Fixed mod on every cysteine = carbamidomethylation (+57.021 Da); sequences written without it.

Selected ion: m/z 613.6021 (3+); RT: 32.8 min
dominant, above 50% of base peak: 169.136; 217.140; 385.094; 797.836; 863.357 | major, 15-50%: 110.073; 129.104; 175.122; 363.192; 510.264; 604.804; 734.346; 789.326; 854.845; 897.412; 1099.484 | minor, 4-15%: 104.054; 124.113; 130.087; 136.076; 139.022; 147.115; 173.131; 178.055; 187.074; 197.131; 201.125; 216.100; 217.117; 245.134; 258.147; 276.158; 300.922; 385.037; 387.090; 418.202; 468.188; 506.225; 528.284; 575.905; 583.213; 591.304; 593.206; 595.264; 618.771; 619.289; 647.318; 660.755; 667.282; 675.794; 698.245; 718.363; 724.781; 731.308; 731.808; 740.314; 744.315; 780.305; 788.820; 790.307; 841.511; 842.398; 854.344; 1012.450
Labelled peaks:
mz,ion
217.140,a2
797.836,y13(2+)
863.357,y14(2+)
110.073,imm(H)
129.104,y1-H2O
789.326,y13-NH3(2+)
363.192,y3
897.412,y7
1099.484,y9
734.346,y6
510.264,y4
854.845,y14-NH3(2+)
1012.450,y8
147.115,y1
618.771,y10(2+)
130.087,y1-NH3
245.134,b2
788.820,y13-H2O(2+)
731.808,y12-NH3(2+)
675.794,y11(2+)
136.076,imm(Y)
740.314,b6
647.318,y5
731.308,y12-H2O(2+)
258.147,y2-H2O
575.905,y14(3+)
104.054,imm(M)
276.158,y2
854.344,y14-H2O(2+)
468.188,int(ENHS)
667.282,y11-NH3(2+)
First choice: LMDENHSDYSHFSEK, 99%
Theoretical neutral mass: 1837.7577 Da
Error: +14.5 ppm
Intensity explained: 57%
Cleavages seen: 13 of 14
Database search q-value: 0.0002
Protein: Copper-exporting P-type ATPase (RAK27_10975, A0AAW9K6Z7)
Residues: 518-532
Stretches of unproven order: D3-E4

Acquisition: Conditions of this sample: material: bacterial cells; medium: meat simulation medium; time: exponential growth phase. Proteolysis: trypsin. Fragmentation: HCD; instrument: Q Exactive HF-X.